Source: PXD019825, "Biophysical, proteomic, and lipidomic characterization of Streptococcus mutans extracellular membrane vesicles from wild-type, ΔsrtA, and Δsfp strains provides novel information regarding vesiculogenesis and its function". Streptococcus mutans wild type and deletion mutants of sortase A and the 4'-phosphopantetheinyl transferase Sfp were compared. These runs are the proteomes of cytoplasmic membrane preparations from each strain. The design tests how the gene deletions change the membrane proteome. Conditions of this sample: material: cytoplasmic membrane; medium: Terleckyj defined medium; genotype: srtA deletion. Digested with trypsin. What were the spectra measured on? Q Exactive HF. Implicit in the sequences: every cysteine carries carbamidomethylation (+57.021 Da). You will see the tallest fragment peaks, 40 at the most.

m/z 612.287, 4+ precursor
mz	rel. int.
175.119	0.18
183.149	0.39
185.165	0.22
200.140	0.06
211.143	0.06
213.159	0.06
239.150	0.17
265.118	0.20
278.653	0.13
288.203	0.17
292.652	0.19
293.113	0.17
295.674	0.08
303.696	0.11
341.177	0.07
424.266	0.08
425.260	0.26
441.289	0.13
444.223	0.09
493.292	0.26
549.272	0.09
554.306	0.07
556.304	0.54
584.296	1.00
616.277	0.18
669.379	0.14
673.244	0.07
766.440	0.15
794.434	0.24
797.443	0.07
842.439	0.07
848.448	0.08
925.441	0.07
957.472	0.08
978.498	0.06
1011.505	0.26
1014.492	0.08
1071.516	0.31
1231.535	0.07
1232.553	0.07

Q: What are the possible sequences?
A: VRPACPIYEECGGCQIMHLR - very strong, 99%

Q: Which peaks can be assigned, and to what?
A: 584.296: b5, 556.304: y4, 183.149: PI-CO internal, 1071.516: y9, 425.260: y3, 794.434: b7, 265.118: YE-CO internal, 292.652: b5 2+, 616.277: y10 2+, 175.119: y1, 288.203: y2, 293.113: YE internal, 239.150: b2-NH3, 766.440: a7, 669.379: y5, 278.653: y4 2+, 957.472: y7, 424.266: b4, 1014.492: y8, 797.443: y6, 1231.535: y10, 341.177: b6 2+, 211.143: PI internal

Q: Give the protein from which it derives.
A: Uncharacterized RNA methyltransferase SMU_1779c (SMU_1779c, Q8DSK3), residues 69 to 88.

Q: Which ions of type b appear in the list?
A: b4, b5, b6 and b7.

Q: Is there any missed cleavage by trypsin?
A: No site was missed.